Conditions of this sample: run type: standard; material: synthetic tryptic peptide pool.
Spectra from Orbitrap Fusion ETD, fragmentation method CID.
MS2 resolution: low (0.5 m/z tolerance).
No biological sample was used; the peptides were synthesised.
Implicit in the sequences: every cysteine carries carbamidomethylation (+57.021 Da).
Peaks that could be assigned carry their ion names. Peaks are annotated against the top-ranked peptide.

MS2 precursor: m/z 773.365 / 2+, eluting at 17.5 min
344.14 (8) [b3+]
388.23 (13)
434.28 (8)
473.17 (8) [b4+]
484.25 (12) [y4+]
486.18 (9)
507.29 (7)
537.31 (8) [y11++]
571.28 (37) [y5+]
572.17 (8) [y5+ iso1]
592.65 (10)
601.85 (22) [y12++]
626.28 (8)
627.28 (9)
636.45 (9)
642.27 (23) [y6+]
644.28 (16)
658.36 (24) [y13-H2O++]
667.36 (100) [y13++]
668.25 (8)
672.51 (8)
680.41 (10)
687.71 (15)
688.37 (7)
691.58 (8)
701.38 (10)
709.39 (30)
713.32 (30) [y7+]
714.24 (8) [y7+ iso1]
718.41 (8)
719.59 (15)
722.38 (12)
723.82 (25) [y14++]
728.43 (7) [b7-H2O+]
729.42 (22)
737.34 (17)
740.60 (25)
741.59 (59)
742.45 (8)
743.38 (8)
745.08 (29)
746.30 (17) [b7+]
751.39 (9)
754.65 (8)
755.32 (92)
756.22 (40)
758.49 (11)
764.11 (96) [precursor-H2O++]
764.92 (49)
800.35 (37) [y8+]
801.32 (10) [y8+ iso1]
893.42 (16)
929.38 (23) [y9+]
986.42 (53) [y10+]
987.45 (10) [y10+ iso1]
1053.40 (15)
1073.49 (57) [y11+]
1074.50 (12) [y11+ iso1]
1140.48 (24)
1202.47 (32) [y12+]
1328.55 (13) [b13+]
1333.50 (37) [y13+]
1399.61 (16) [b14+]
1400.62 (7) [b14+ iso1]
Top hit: VIMESGESAASHEAK (confidence 99%)
Calculated mass: 1544.7141 Da; Matched intensity: 53%; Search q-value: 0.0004; Peptide ends: one end was not made by the enzyme